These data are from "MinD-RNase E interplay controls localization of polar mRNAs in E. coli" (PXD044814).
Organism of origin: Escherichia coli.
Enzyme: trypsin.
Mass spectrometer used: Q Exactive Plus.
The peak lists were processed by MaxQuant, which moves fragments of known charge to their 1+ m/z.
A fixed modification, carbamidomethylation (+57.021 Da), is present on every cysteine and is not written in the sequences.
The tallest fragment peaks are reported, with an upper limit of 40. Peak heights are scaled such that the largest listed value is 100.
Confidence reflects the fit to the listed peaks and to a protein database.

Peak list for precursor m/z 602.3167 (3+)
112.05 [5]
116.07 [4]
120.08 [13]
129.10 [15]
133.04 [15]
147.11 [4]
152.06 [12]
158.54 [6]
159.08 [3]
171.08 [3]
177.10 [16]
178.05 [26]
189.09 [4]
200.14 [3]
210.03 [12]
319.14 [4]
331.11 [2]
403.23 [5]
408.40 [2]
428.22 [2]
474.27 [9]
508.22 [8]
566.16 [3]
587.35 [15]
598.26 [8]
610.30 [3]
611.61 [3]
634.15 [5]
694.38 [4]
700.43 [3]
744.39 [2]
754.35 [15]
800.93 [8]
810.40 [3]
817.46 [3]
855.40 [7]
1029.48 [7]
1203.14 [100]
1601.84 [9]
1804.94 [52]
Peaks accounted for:
imm F	120.08
y1-H2O	129.10
y1	147.11
a2	177.10
b3	319.14
y4	403.23
y5	474.27
y6	587.35
y13++	694.38
y7	700.43
y15++	800.93
parent	1804.94
Peptide call: GFNVDHSGKYLIAAGQK - near certain, 99%
Modifications: none; Chemical formula: C81H125N23O24; Theoretical neutral mass: 1803.9268 Da; Mass error: +0.8 ppm; Matched intensity: 35%; Bonds covered: 8 of 16; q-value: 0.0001; Source protein: 6-phosphogluconolactonase (pgl, P52697)